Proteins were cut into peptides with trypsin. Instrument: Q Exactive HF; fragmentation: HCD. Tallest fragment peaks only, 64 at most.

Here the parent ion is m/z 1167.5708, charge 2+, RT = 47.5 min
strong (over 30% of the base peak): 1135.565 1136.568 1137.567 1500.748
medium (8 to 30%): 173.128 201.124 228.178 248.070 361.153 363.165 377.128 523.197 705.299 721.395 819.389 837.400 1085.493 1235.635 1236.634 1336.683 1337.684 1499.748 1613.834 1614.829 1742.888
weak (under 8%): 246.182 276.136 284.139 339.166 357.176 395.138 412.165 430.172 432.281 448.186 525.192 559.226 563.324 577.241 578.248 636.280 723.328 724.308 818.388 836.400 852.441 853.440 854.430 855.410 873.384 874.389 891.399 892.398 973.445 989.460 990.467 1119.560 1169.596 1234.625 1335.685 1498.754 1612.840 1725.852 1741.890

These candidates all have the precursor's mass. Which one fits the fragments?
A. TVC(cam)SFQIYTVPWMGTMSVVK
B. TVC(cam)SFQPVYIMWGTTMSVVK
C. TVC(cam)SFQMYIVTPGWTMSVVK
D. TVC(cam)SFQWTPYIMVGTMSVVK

(A)
Matched ions (b and y): 13 for A, 6 for B, 6 for C and 7 for D.

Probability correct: 99%
Marked peaks:
ion	m/z
y2	246.182
y4	432.281
y5	563.324
y7	721.395
y8	852.441
y10	1135.565
y11	1234.625
y12	1335.685
y13	1498.754
b2	201.124
b3	361.153
b4	448.186
b7	836.400
b4-H2O	430.172
b5-H2O	577.241
b6-H2O	705.299
b7-H2O	818.388
a2	173.128
SFQ internal	363.165
C(cam)SF-H2O internal	377.128
C(cam)SF internal	395.138
C(cam)SFQ internal	523.197